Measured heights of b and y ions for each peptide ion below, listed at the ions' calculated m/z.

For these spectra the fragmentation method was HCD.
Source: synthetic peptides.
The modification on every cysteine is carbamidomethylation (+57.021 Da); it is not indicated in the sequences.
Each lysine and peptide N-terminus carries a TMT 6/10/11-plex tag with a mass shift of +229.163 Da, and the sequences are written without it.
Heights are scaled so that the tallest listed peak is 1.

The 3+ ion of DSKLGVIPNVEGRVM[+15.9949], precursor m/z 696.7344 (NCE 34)
529.834, 1.00 [b6++] | 586.376, 0.90 [b7++] | 480.300, 0.43 [b5++] | 917.451, 0.29 [y8]
691.924, 0.16 [b9++] | 345.197, 0.11 [b1] | 451.789, 0.10 [b4++] | 478.244, 0.10 [y4]
805.980, 0.09 [b11++] | 1058.661, 0.09 [b6] | 459.229, 0.08 [y8++] | 741.458, 0.08 [b10++]
395.247, 0.07 [b3++] | 1171.745, 0.07 [b7] | 166.053, 0.05 [y1] | 607.287, 0.05 [y5]
706.355, 0.05 [y6] | 820.398, 0.05 [y7] | 959.593, 0.05 [b5] | 834.490, 0.04 [b12++]
872.503, 0.04 [y14++] | 265.122, 0.03 [y2] | 432.229, 0.02 [b2] | 912.541, 0.02 [b13++]
1186.625, 0.02 [y11] | 634.903, 0.01 [b8++]

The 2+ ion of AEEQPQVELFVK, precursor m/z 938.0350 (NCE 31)
687.351, 1.00 [b4] | 1188.719, 0.78 [y8] | 376.276, 0.54 [y1] | 559.292, 0.43 [b3]
475.344, 0.28 [y2] | 622.413, 0.24 [y3] | 430.250, 0.23 [b2] | 735.497, 0.23 [y4]
864.539, 0.23 [y5] | 1140.573, 0.19 [b8] | 1499.794, 0.18 [b11] | 1011.531, 0.16 [b7]
1253.657, 0.16 [b9] | 1400.726, 0.16 [b10] | 301.207, 0.15 [b1] | 912.462, 0.15 [b6]
1316.778, 0.14 [y9] | 963.608, 0.12 [y6] | 1445.820, 0.10 [y10] | 1091.666, 0.05 [y7]
784.404, 0.04 [b5] | 1574.863, 0.04 [y11] | 594.863, 0.03 [y8++]

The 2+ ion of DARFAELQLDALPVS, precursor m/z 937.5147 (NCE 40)
694.872, 1.00 [b10++] | 580.817, 0.26 [b8++] | 302.171, 0.18 [y3] | 730.391, 0.13 [b11++]
345.197, 0.10 [b1] | 1388.737, 0.08 [b10] | 637.359, 0.07 [b9++] | 205.118, 0.06 [y2]
516.787, 0.06 [b7++] | 919.484, 0.04 [b6] | 572.335, 0.03 [b3] | 1032.568, 0.03 [b7]
1160.626, 0.03 [b8] | 415.255, 0.02 [y4] | 416.234, 0.02 [b2] | 1459.774, 0.01 [b11]

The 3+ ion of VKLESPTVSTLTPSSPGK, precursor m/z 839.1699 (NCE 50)
530.350, 1.00 [y3] | 464.815, 0.77 [b4++] | 508.331, 0.53 [b5++] | 376.276, 0.42 [y1]
433.297, 0.42 [y2] | 686.497, 0.37 [b2] | 607.381, 0.36 [b7++] | 329.239, 0.33 [b1]
343.752, 0.25 [b2++] | 617.382, 0.25 [y4] | 928.623, 0.24 [b4] | 400.294, 0.20 [b3++]
704.414, 0.17 [y5] | 801.467, 0.17 [y6] | 799.581, 0.14 [b3] | 1015.655, 0.13 [b5]
265.679, 0.11 [y3++] | 556.858, 0.11 [b6++] | 656.916, 0.04 [b8++] | 700.432, 0.03 [b9++]
1213.756, 0.03 [b7] | 902.514, 0.01 [y7] | 1112.708, 0.01 [b6]

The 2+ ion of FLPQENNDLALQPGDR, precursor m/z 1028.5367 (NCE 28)
490.323, 1.00 [b2] | 377.239, 0.57 [b1] | 1566.751, 0.57 [y14] | 444.220, 0.44 [y4]
869.484, 0.34 [y8] | 175.119, 0.31 [y1] | 1187.589, 0.25 [b8] | 572.279, 0.12 [y5]
1679.835, 0.10 [y15] | 715.434, 0.08 [b4] | 1341.639, 0.08 [y12] | 1612.853, 0.08 [b12]
783.879, 0.07 [y14++] | 1212.597, 0.07 [y11] | 844.477, 0.06 [b5] | 756.400, 0.05 [y7]
840.421, 0.05 [y15++] | 1484.795, 0.05 [b11]

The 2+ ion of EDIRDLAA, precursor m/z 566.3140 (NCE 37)
474.240, 1.00 [b2] | 658.388, 0.93 [y6] | 429.730, 0.60 [b5++] | 587.324, 0.18 [b3]
486.272, 0.15 [b6++] | 521.790, 0.15 [b7++] | 372.216, 0.12 [b4++] | 161.092, 0.10 [y2]
359.213, 0.09 [b1] | 773.415, 0.09 [y7] | 545.304, 0.05 [y5] | 858.452, 0.01 [b5]

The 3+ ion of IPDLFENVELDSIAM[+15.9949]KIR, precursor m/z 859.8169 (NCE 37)
343.254, 1.00 [b1] | 555.334, 0.34 [b3] | 668.418, 0.30 [b4] | 1058.572, 0.22 [b7]
532.328, 0.19 [y7++] | 1118.098, 0.18 [y17++] | 175.119, 0.17 [y1] | 944.529, 0.17 [b6]
1178.677, 0.15 [y8] | 1286.683, 0.07 [b9] | 1514.794, 0.07 [b11] | 1012.058, 0.06 [y15++]
1157.640, 0.06 [b8] | 1063.650, 0.05 [y7] | 288.203, 0.04 [y2] | 645.461, 0.04 [y3]
646.384, 0.04 [y9++] | 817.461, 0.04 [y12++] | 863.533, 0.04 [y5] | 1420.803, 0.04 [y10]
323.234, 0.03 [y3++] | 955.516, 0.03 [y14++] | 1291.760, 0.03 [y9] | 710.905, 0.02 [y10++]
760.439, 0.02 [y11++] | 881.982, 0.02 [y13++] | 976.617, 0.02 [y6] | 432.270, 0.01 [y5++]
440.307, 0.01 [b2] | 589.842, 0.01 [y8++] | 792.496, 0.01 [y4] | 1202.166, 0.01 [b17++]
1399.767, 0.01 [b10] | 1519.872, 0.01 [y11] | 1601.826, 0.01 [b12] | 1633.914, 0.01 [y12]

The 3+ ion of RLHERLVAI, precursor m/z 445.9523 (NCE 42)
132.102, 1.00 [y1] | 193.639, 0.55 [b1++] | 461.283, 0.50 [b5++] | 318.711, 0.40 [b3++]
383.232, 0.40 [b4++] | 203.139, 0.35 [y2] | 837.494, 0.30 [y7] | 765.457, 0.25 [b4]
386.271, 0.20 [b1] | 700.435, 0.20 [y6] | 517.825, 0.10 [b6++] | 571.393, 0.10 [y5]
950.578, 0.10 [y8]

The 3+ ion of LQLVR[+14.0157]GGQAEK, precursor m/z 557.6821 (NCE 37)
584.397, 1.00 [b3] | 376.276, 0.74 [y1] | 576.355, 0.74 [y3] | 471.313, 0.69 [b2]
664.896, 0.58 [y10++] | 505.318, 0.56 [y2] | 683.465, 0.56 [b4] | 818.457, 0.52 [y6]
343.254, 0.51 [b1] | 648.385, 0.29 [b10++] | 600.867, 0.21 [y9++] | 761.435, 0.19 [y5]
427.295, 0.18 [b5++] | 548.345, 0.14 [b8++] | 544.325, 0.13 [y8++] | 704.414, 0.10 [y4]
583.864, 0.08 [b9++] | 494.790, 0.07 [y7++] | 455.805, 0.05 [b6++] | 484.316, 0.05 [b7++]
253.163, 0.03 [y2++] | 288.681, 0.03 [y3++] | 352.711, 0.02 [y4++]

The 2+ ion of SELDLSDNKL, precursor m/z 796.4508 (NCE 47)
674.356, 1.00 [b4] | 446.245, 0.70 [b2] | 317.202, 0.38 [b1] | 603.403, 0.24 [y3]
559.329, 0.18 [b3] | 989.499, 0.13 [b7] | 489.360, 0.12 [y2] | 787.440, 0.10 [b5]
805.462, 0.08 [y5] | 718.430, 0.06 [y4] | 874.472, 0.05 [b6] | 918.546, 0.03 [y6]
1033.573, 0.03 [y7] | 1103.542, 0.02 [b8]

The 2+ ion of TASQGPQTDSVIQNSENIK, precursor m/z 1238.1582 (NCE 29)
376.276, 1.00 [y1] | 1115.553, 0.96 [b9] | 1360.763, 0.82 [y10] | 617.346, 0.69 [b4]
1061.579, 0.60 [y7] | 1174.663, 0.57 [y8] | 674.367, 0.52 [b5] | 1301.653, 0.43 [b11]
603.403, 0.42 [y3] | 1414.738, 0.42 [b12] | 933.520, 0.39 [y6] | 402.255, 0.36 [b2]
819.477, 0.32 [y5] | 489.287, 0.29 [b3] | 489.360, 0.28 [y2] | 899.478, 0.28 [b7]
1858.971, 0.25 [y15] | 331.218, 0.22 [b1] | 1202.585, 0.21 [b10] | 1000.526, 0.20 [b8]
1475.790, 0.18 [y11] | 732.445, 0.17 [y4] | 1576.838, 0.16 [y12] | 1542.796, 0.15 [b13]
1801.949, 0.13 [y14] | 1656.839, 0.09 [b14] | 1986.957, 0.09 [b17] | 1872.914, 0.08 [b16]
901.478, 0.05 [y14++] | 929.989, 0.05 [y15++] | 1037.534, 0.04 [y17++] | 1743.871, 0.04 [b15]
771.420, 0.02 [b6] | 994.018, 0.02 [y16++] | 1073.053, 0.02 [y18++]